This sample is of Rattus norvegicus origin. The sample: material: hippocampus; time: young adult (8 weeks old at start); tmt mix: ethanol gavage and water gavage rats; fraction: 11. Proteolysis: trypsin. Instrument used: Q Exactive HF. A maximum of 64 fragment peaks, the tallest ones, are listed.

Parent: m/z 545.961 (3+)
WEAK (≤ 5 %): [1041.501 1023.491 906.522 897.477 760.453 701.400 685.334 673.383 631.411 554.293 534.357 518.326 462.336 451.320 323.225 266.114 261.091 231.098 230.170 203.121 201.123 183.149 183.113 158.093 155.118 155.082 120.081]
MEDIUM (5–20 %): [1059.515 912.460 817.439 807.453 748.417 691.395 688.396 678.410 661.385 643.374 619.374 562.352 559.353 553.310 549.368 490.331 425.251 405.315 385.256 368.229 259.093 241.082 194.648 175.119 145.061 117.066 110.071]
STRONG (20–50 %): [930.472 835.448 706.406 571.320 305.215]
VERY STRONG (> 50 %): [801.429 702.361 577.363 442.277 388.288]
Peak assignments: 117.07 a2; 145.06 b2; 155.08 internal GP; 158.09 y1-NH3; 175.12 y1; 231.10 internal EE-CO; 241.08 internal EE-H2O; 259.09 internal EE; 261.09 internal ME; 305.22 whole tag; 368.23 y3-NH3; 385.26 y3; 425.25 y4-NH3; 442.28 y4; 462.34 internal GK[TMTpro]-CO; 490.33 internal GK[TMTpro]; 534.36 internal K[TMTpro]E-CO; 549.37 a3; 553.31 y5-H2O; 554.29 y5-NH3; 559.35 b3-H2O; 562.35 internal K[TMTpro]E; 571.32 y5; 577.36 b3; 619.37 internal GK[TMTpro]E; 673.38 internal K[TMTpro]EE-H2O; 678.41 a4; 685.33 y6-NH3; 688.40 b4-H2O; 691.40 internal K[TMTpro]EE; 702.36 y6; 706.41 b4; 748.42 internal GK[TMTpro]EE; 801.43 y7; 807.45 a5; 817.44 b5-H2O; 835.45 b5; 912.46 y8-H2O; 930.47 y8; 1041.50 y9-H2O; 1059.52 y9
Candidate: SGK[TMTpro]EEVMEGPLR
Reliability: secure
Mods: a TMTpro tag on K3
Formula: C63[13C]7H119N17[15N]2O23S
Calculated monoisotopic mass: 1634.8622 Da
Matched intensity: 82%
Cleavages seen: 9 of 11
Species: Rattus norvegicus
Observed mass: 1634.861 Da